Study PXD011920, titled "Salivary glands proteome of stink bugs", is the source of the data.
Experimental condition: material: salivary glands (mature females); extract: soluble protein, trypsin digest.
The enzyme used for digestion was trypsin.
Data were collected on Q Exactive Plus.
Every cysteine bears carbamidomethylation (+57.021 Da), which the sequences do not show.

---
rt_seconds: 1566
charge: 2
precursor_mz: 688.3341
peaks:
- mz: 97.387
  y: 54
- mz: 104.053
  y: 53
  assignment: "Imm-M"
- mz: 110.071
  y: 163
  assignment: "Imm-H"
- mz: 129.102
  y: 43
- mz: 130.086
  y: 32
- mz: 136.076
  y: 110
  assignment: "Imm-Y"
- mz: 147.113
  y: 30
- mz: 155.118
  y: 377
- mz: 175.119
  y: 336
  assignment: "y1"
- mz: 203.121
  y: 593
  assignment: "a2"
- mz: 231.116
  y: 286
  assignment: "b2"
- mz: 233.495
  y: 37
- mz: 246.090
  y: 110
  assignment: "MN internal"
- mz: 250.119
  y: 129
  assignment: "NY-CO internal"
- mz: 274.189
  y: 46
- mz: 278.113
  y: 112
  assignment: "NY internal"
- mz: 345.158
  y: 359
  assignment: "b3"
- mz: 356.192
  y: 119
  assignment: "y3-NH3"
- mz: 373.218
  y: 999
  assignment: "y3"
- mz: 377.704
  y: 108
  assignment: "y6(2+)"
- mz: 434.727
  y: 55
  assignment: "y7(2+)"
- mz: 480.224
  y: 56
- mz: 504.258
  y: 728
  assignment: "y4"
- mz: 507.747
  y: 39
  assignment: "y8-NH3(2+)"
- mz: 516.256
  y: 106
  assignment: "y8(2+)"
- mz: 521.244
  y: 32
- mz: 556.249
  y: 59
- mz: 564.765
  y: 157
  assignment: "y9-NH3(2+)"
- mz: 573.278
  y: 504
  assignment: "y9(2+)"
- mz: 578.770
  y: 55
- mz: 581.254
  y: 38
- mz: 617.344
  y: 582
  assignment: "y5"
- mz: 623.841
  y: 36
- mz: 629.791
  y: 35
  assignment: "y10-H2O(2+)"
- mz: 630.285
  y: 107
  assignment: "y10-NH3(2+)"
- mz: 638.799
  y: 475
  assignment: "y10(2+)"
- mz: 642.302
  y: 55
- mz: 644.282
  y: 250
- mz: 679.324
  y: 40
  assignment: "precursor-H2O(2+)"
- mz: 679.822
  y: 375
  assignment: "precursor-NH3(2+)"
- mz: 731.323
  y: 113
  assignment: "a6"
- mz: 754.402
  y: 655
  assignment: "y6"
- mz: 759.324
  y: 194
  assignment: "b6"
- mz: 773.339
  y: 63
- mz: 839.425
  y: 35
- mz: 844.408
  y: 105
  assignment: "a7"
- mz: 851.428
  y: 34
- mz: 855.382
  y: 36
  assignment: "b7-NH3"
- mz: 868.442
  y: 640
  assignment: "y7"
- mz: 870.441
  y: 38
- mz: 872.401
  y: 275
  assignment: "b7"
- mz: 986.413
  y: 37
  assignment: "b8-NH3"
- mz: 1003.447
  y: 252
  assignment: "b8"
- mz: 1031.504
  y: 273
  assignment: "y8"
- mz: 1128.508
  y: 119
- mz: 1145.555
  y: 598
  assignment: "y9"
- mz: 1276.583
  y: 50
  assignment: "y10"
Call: VMNYNHLMPTR (prob. 0.99)
Modified residues: none; Elemental formula: C59H94N18O16S2; Mass error: -0.0 ppm; Share of listed intensity explained: 87%; Bonds covered: 9 of 10; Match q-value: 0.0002; Measured neutral mass: 1374.654 Da; Order not shown by the fragments: P9-T10